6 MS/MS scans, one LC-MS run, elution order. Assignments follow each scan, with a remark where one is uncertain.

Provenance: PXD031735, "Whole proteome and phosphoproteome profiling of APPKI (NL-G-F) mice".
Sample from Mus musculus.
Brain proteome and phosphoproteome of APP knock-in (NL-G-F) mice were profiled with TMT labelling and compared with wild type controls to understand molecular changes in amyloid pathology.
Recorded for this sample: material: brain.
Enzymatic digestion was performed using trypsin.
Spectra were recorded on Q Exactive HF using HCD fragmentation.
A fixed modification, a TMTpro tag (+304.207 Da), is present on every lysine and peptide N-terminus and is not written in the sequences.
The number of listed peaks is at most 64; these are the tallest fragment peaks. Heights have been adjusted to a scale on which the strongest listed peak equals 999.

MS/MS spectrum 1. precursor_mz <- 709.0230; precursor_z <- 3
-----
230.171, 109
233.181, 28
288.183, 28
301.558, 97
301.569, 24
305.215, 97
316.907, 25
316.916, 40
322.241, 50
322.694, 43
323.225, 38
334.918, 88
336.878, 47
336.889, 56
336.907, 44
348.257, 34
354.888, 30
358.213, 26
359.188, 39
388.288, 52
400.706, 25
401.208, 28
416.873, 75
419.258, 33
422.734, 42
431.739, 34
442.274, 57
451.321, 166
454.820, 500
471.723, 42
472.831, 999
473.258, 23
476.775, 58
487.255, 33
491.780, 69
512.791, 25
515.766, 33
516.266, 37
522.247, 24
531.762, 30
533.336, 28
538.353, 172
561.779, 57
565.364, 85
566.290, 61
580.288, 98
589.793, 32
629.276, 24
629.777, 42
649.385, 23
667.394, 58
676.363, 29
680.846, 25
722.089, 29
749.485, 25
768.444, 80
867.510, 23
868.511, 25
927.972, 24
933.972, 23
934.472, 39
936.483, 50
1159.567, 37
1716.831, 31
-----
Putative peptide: NRS[Phospho]AEEGEVTESK via the M+1 peak
Reliability: 85%
Alternatives: nothing close
Share of listed intensity explained: 26%
Bond coverage: 8 of 12
Peak labels: {"b2^2": 288.183, "whole tag": 305.215, "b3-H3PO4^2": 322.694, "b4-H3PO4^2": 358.213, "b1": 419.258, "b5-H3PO4^2": 422.734, "y1": 451.321, "b5^2": 471.723, "b6-H3PO4^2": 487.255, "b7-H3PO4^2": 515.766, "b7-H3PO4^2 isotope": 516.266, "y2": 538.353, "b8-H3PO4^2": 580.288, "b8^2": 629.276, "b8^2 isotope": 629.777, "y3-H2O": 649.385, "y3": 667.394, "y4": 768.444, "y5": 867.510, "y5 isotope": 868.511, "b8-H3PO4": 1159.567}

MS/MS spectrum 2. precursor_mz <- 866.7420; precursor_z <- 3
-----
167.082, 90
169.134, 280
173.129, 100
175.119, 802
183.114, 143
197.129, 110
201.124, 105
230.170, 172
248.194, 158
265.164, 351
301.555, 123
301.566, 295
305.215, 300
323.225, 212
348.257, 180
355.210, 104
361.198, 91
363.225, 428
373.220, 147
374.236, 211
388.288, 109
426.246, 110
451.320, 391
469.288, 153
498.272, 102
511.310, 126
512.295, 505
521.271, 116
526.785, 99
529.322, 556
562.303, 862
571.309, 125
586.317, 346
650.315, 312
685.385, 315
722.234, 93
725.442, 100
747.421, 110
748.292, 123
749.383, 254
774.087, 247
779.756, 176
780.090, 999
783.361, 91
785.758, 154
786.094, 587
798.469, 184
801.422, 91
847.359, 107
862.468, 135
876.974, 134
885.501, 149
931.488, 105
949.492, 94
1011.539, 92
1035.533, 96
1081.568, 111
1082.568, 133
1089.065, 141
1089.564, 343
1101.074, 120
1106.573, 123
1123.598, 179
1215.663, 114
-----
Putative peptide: S[Phospho]M[Oxidation]EVLSITDAGSGGS[Phospho]PVPTRR via the M+1 peak
Reliability: 95%
Alternatives: nothing close
Share of listed intensity explained: 42%
Bond coverage: 5 of 20
Peak labels: {"y1": 175.119, "y4^2": 265.164, "whole tag": 305.215, "int(PTR)": 355.210, "y6^2": 363.225, "y8-H3PO4^2": 426.246, "y10-H3PO4^2": 498.272, "y4-H2O": 511.310, "y4-NH3": 512.295, "b2-H3PO4": 521.271, "y11-H3PO4^2": 526.785, "y4": 529.322, "y12-H3PO4^2": 562.303, "b3-H3PO4": 650.315, "y6": 725.442, "b3": 748.292, "b4-H3PO4": 749.383, "b4-CH4SO": 783.361, "b4": 847.359, "b5-H3PO4": 862.468, "b6-H3PO4": 949.492, "y12-H3PO4": 1123.598}

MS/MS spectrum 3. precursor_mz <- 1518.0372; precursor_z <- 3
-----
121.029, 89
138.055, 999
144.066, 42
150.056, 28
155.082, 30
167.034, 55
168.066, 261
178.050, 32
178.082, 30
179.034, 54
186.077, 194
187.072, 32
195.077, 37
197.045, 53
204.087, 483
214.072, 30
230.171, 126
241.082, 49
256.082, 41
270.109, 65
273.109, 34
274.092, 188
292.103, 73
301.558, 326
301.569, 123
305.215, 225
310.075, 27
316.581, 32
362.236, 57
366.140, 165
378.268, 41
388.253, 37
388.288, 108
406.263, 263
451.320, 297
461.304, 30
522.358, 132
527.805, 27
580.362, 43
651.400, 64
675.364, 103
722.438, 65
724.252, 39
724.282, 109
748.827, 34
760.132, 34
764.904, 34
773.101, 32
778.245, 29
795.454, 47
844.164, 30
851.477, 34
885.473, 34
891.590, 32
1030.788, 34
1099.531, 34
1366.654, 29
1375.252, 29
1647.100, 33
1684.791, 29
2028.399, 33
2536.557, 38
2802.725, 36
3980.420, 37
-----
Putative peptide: TPGDFNYAYQKPENAAGS[Phospho]PDEEDYDYESQEK via the M+2 peak
Reliability: 35%
Alternatives: TPGDFNYAY[Phospho]QKPENAAGSPDEEDYDYESQEK via the M+2 peak, probability 10%; TPGDFNYAYQKPENAAGSPDEEDY[Phospho]DYESQEK via the M+2 peak, probability 5%; TPGDFNYAYQKPENAAGSPDEEDYDY[Phospho]ESQEK via the M+2 peak, probability 5%
Peak labels, taking the likeliest candidate: {"whole tag": 305.215, "a1": 378.268, "b1": 406.263, "y1": 451.320, "y2": 580.362, "b4": 675.364, "y4": 795.454, "b7": 1099.531}

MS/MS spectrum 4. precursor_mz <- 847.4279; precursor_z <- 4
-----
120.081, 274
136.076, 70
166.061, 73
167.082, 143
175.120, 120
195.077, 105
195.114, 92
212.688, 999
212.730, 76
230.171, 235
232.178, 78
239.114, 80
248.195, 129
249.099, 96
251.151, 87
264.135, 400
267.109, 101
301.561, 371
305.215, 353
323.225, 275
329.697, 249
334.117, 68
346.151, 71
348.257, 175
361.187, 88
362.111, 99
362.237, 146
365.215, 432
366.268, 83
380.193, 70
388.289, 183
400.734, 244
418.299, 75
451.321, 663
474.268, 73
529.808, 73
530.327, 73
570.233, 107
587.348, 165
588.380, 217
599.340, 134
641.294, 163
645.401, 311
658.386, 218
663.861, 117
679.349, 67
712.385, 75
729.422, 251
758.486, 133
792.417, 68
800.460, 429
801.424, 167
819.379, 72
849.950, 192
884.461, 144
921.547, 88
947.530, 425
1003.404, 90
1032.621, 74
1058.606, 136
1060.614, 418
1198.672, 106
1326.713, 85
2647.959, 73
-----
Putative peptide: GPAGAAAFLHEPPS[Phospho]PPPSFDHYLGHK via the M+1 peak
Reliability: 90%
Alternatives: nothing close
Share of listed intensity explained: 55%
Bond coverage: 19 of 25
Peak labels: {"immonium F": 120.081, "immonium Y": 136.076, "int(PP)": 195.114, "int(HE-CO)": 239.114, "int(HE-H2O)": 249.099, "int(LH)": 251.151, "int(HE)": 267.109, "whole tag": 305.215, "int(AAAF)": 361.187, "int(PPS[Phospho])": 362.111, "b1": 362.237, "int(LHE)": 380.193, "y1": 451.321, "y6^2": 529.808, "b3": 530.327, "b4": 587.348, "y2": 588.380, "b10^2": 599.340, "int(PPPSFD)": 641.294, "y3": 645.401, "b5": 658.386, "b11^2": 663.861, "b12^2": 712.385, "b6": 729.422, "y4": 758.486, "y11-H2O^2": 792.417, "b7": 800.460, "y11^2": 801.424, "y12^2": 849.950, "y13-H3PO4^2": 884.461, "y5": 921.547, "b8": 947.530, "a9": 1032.621, "y6": 1058.606, "b9": 1060.614, "b11": 1326.713}

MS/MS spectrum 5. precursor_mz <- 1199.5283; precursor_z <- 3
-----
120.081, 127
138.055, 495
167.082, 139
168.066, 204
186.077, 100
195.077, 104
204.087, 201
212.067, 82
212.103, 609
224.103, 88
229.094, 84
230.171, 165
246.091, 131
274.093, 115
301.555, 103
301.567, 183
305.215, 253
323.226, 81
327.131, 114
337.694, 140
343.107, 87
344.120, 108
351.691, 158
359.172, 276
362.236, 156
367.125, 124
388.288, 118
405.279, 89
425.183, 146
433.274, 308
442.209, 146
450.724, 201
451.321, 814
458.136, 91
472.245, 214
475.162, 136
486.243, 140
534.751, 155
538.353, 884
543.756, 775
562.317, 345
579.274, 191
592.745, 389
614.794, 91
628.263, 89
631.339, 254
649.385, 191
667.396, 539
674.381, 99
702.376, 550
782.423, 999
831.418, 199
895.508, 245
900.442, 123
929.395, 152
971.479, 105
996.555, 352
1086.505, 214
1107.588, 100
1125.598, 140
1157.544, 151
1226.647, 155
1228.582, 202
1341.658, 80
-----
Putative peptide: GAES[Phospho]AES[Phospho]ADAAIMNNDPNFTETIDESK via the M+1 peak
Reliability: 65%
Alternatives: GAES[Phospho]AES[Phospho]ADAAIMNN[Deamidated]DPNFTETIDESK, probability 15%; GAES[Phospho]AES[Phospho]ADAAIMN[Deamidated]NDPNFTETIDESK, probability 10%; GAES[Phospho]AES[Phospho]ADAAIMNNDPN[Deamidated]FTETIDESK, probability 5%
Peak labels, taking the likeliest candidate: {"immonium F": 120.081, "int(PN)": 212.103, "int(NN)": 229.094, "int(MN)": 246.091, "whole tag": 305.215, "int(NDP)": 327.131, "int(NND)": 344.120, "int(PNF)": 359.172, "b1": 362.236, "a2": 405.279, "b2": 433.274, "y1": 451.321, "int(MNND)": 475.162, "y2": 538.353, "b3": 562.317, "b4-H3PO4": 631.339, "y3-H2O": 649.385, "y3": 667.396, "b5-H3PO4": 702.376, "y4": 782.423, "b6-H3PO4": 831.418, "y5": 895.508, "b6": 929.395, "y6": 996.555, "y7-H2O": 1107.588, "y7": 1125.598, "y8": 1226.647}

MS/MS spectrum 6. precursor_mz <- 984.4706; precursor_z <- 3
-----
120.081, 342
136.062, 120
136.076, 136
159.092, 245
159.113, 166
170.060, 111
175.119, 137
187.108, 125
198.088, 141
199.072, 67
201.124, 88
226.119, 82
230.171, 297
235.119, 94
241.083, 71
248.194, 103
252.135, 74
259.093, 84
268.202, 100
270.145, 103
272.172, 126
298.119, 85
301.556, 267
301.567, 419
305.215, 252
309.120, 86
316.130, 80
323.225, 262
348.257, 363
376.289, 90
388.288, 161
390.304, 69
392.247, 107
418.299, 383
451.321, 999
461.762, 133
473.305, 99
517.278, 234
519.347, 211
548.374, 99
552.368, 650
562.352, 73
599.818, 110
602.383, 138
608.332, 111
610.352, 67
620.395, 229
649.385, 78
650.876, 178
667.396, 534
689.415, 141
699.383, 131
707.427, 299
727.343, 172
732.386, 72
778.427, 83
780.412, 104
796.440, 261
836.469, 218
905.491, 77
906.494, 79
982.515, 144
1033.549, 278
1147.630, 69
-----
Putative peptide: LTTSES[Phospho]QIS[Phospho]ISVEEWEDTK via the M+1 peak
Reliability: 55%
Alternatives: LTTSES[Phospho]QISIS[Phospho]VEEWEDTK via the M+1 peak, probability 40%
Peak labels, taking the likeliest candidate: {"immonium W": 159.092, "int(SV-CO)": 159.113, "int(SV)": 187.108, "int(IS)": 201.124, "int(EE-H2O)": 241.083, "int(EE)": 259.093, "int(EW-H2O)": 298.119, "whole tag": 305.215, "int(EW)": 316.130, "a1": 390.304, "b1": 418.299, "y1": 451.321, "b2": 519.347, "y2": 552.368, "b3-H2O": 602.383, "b3": 620.395, "y3-H2O": 649.385, "y3": 667.396, "b4-H2O": 689.415, "b4": 707.427, "y4-H2O": 778.427, "y4": 796.440, "b5": 836.469, "b6-H3PO4": 905.491, "b6-H3PO4 isotope": 906.494, "y5": 982.515, "b7-H3PO4": 1033.549}